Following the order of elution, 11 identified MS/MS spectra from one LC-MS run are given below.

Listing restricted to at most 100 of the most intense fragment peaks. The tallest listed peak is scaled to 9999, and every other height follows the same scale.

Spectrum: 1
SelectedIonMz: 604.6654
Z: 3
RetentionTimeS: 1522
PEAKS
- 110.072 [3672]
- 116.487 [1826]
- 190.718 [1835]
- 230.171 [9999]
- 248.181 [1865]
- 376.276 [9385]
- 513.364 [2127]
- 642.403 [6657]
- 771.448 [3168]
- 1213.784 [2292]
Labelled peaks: y1 +K[+229.1629] at 376.276; b3 +[+229.1629]-AVL at 513.364; b4 +E at 642.403; b5 +E at 771.448; imm(H) at 110.072; tag ion at 230.171
Best match: [+229.1629]-AVLEENADDLHK[+229.1629] (90%)

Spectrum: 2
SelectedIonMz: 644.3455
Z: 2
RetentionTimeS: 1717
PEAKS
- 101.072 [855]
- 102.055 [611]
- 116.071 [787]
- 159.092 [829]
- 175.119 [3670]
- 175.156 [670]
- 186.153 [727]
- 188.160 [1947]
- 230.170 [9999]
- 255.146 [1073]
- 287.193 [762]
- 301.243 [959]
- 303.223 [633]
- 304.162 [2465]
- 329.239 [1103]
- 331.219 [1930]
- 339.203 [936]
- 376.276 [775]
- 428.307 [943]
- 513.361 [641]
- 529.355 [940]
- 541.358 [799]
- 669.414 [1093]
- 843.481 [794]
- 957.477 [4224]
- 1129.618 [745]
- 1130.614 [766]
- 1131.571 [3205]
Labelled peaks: y1 +R at 175.119; y2 +E at 304.162; y7 at 957.477; b1 +[+229.1629]-T at 331.219; b3 +PI at 541.358; b4 +Q at 669.414; a1 at 303.223; a3 at 513.361; int PIQ at 339.203; imm(Q) at 101.072; imm(E) at 102.055; imm(W) at 159.092; tag ion at 230.170
Best match: [+229.1629]-TPIQWEER (98%)

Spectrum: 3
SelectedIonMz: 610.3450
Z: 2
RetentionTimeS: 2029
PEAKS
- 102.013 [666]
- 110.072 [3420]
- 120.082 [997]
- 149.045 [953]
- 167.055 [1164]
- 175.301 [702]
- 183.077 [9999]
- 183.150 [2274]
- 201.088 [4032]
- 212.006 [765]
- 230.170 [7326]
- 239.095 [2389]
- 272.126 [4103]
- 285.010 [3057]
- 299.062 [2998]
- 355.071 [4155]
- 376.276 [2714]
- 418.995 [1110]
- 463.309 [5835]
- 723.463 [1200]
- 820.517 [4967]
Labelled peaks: y1 +K[+229.1629] at 376.276; y2 +S at 463.309; y4 +IF at 723.463; y5 +P at 820.517; b2 +[+42.0106]-SA at 201.088; b3 +A at 272.126; b2-H2O at 183.077; imm(F) at 120.082; tag ion at 230.170
Best match: [+42.0106]-SAAQPIFSK[+229.1629] (99%)

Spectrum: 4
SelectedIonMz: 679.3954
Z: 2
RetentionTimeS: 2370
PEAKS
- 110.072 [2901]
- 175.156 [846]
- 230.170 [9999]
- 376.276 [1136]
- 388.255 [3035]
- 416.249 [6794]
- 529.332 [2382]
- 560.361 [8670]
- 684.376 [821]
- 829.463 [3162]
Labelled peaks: y1 +K[+229.1629] at 376.276; y3 +PS at 560.361; y6 +PGD at 829.463; b1 +[+229.1629]-W at 416.249; b2 +I at 529.332; a1 at 388.255; tag ion at 230.170
Best match: [+229.1629]-WIPGDPSK[+229.1629] (98%)

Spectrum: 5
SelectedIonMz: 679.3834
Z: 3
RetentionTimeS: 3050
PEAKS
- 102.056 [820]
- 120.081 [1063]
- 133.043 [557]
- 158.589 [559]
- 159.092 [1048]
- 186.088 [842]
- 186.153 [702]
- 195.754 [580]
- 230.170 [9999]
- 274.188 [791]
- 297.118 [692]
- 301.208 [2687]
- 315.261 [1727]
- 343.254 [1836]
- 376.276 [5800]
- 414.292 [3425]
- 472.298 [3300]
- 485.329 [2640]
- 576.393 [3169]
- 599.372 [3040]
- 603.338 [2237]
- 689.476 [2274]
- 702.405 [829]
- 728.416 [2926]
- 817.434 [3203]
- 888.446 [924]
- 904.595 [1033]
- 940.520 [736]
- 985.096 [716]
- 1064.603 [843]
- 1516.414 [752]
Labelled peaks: y1 +K[+229.1629] at 376.276; y4 +GNK[+229.1629] at 904.595; b1 +[+229.1629]-I at 343.254; b2 +E at 472.298; b3 +M at 603.338; b4 +V at 702.405; b5 +D at 817.434; a1 at 315.261; imm(E) at 102.056; imm(W) at 159.092; tag ion at 230.170
Best match: [+229.1629]-IEMVDWEGNK[+229.1629]K[+229.1629] (99%)

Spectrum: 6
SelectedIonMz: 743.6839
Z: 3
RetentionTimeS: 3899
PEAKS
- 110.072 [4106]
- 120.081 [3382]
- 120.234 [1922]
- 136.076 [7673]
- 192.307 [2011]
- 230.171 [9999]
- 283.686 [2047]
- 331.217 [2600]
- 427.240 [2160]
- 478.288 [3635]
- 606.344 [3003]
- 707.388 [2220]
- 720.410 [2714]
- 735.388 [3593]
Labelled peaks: b1 +[+229.1629]-T at 331.217; b2 +F at 478.288; b3 +Q at 606.344; b4 +E at 735.388; a4 at 707.388; imm(H) at 110.072; imm(F) at 120.081; imm(Y) at 136.076; tag ion at 230.171
Best match: [+229.1629]-TFQEC[+57.0215]YGGNFLAHWNR (90%)

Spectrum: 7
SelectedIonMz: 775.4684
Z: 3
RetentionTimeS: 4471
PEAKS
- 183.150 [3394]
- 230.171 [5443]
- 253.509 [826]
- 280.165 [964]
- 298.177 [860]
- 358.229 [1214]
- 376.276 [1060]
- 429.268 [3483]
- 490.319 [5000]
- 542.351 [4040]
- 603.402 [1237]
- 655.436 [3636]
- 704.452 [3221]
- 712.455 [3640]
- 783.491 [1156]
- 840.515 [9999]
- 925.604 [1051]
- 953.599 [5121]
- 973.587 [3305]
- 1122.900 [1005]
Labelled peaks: y1 +K[+229.1629] at 376.276; y2 +N at 490.319; y3 +I at 603.402; y4 +T at 704.452; y7 +PAT at 973.587; b1 +[+229.1629]-Q at 358.229; b2 +A at 429.268; b3 +L at 542.351; b4 +L at 655.436; b5 +G at 712.455; b6 +A at 783.491; b7 +G at 840.515; b8 +L at 953.599; a8 at 925.604; int PLS-H2O at 280.165; int PLS at 298.177; tag ion at 230.171
Best match: [+229.1629]-QALLGAGLPLSTPATTINK[+229.1629] (99%)

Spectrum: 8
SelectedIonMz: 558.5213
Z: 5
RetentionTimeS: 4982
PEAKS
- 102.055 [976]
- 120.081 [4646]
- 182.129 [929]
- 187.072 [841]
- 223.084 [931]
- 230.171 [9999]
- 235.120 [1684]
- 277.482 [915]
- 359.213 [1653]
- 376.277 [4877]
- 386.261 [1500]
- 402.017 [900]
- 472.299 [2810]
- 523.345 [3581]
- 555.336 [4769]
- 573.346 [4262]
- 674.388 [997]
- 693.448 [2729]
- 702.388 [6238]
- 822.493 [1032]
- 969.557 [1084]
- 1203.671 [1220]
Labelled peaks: y1 +K[+229.1629] at 376.277; y2 +F at 523.345; y4 +GI at 693.448; y5 +E at 822.493; y6 +F at 969.557; y8 +PH at 1203.671; b1 +[+229.1629]-E at 359.213; b2 +L at 472.299; b3 +T at 573.346; b4 +E at 702.388; b3-H2O at 555.336; int GE at 187.072; int PH at 235.120; imm(E) at 102.055; imm(F) at 120.081; tag ion at 230.171
Best match: [+229.1629]-ELTELGEQVK[+229.1629]PHFEGIFK[+229.1629] (99%)

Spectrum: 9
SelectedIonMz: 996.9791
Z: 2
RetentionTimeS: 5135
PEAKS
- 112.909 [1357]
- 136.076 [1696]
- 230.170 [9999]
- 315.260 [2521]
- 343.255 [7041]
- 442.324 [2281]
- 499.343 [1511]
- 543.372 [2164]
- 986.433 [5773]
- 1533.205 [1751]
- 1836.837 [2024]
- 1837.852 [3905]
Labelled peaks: y8 at 986.433; b1 +[+229.1629]-L at 343.255; b2 +V at 442.324; b3 +T at 543.372; a1 at 315.260; imm(Y) at 136.076; tag ion at 230.170
Best match: [+229.1629]-LVTWYDNEFGYSNR (90%)

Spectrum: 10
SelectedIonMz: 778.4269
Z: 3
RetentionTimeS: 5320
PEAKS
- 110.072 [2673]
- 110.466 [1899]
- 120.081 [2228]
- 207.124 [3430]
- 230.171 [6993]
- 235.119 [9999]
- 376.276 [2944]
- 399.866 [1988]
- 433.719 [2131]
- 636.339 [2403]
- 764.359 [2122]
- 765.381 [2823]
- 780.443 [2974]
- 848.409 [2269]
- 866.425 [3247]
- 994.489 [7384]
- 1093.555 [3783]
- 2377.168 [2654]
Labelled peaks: y1 +K[+229.1629] at 376.276; y5 at 780.443; b3 +[+229.1629]-MFQ at 636.339; b4 +E at 765.381; b5 +T at 866.425; b6 +Q at 994.489; b7 +V at 1093.555; int PH-CO at 207.124; int PH at 235.119; imm(H) at 110.072; imm(F) at 120.081; tag ion at 230.171
Best match: [+229.1629]-MFQETQVPHLLEAGFK[+229.1629] (90%)

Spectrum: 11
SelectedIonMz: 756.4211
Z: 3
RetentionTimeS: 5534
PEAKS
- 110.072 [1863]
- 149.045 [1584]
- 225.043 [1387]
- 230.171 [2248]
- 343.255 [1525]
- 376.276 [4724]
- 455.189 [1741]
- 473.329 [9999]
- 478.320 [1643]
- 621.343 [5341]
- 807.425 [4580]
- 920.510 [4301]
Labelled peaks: y1 +K[+229.1629] at 376.276; y2 +P at 473.329; b1 +[+229.1629]-I at 343.255; b3 +YD at 621.343; b4 +W at 807.425; b5 +I at 920.510; a2 at 478.320; int PQND at 455.189; imm(H) at 110.072; tag ion at 230.171
Best match: [+229.1629]-IYDWIPQNDLLGHPK[+229.1629] (90%)

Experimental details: The sample material stems from Danio rerio. Sample details: material: liver; time: 21 days exposure. The protease used was trypsin. Which instrument? Q Exactive.